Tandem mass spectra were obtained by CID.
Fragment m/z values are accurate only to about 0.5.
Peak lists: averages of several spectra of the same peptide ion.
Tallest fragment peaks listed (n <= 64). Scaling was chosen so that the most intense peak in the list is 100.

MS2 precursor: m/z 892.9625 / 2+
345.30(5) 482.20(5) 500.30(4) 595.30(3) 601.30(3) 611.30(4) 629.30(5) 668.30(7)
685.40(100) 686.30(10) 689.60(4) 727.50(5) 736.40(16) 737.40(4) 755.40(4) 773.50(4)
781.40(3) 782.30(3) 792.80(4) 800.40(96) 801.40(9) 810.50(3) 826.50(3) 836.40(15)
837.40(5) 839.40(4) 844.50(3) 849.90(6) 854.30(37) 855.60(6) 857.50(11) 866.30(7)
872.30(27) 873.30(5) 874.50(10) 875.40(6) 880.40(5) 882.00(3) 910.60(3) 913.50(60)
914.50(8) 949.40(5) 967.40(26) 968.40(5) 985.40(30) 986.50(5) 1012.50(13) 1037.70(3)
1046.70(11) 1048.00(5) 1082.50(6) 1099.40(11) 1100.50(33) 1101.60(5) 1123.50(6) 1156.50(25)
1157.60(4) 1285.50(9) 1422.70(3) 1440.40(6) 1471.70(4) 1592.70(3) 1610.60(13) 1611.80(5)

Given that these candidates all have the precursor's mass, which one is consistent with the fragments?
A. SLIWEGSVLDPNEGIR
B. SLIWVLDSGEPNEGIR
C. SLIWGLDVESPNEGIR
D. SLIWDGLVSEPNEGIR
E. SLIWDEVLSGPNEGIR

A fits best. b and y ions matched in the spectrum: 20 for A, 12 for B, 11 for C, 11 for D and 11 for E.

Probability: 99%
Peaks accounted for:
- 345.30: y3
- 685.40: y6
- 800.40: y7
- 913.50: y8
- 1012.50: y9
- 1099.40: y10
- 1156.50: y11
- 1285.50: y12
- 1471.70: y13
- 736.40: y13 2+
- 792.80: y14 2+
- 500.30: b4
- 629.30: b5
- 773.50: b7
- 872.30: b8
- 985.40: b9
- 1100.50: b10
- 1610.60: b15
- 782.30: y7-H2O
- 482.20: b4-H2O
- 611.30: b5-H2O
- 755.40: b7-H2O
- 854.30: b8-H2O
- 967.40: b9-H2O
- 1422.70: b13-H2O
- 1592.70: b15-H2O
- 601.30: a5
- 801.40: y7 isotope
- 873.30: b8 isotope
- 914.50: y8 isotope
- 968.40: b9-H2O isotope
- 986.50: b9 isotope
- 1101.60: b10 isotope
- 1157.60: y11 isotope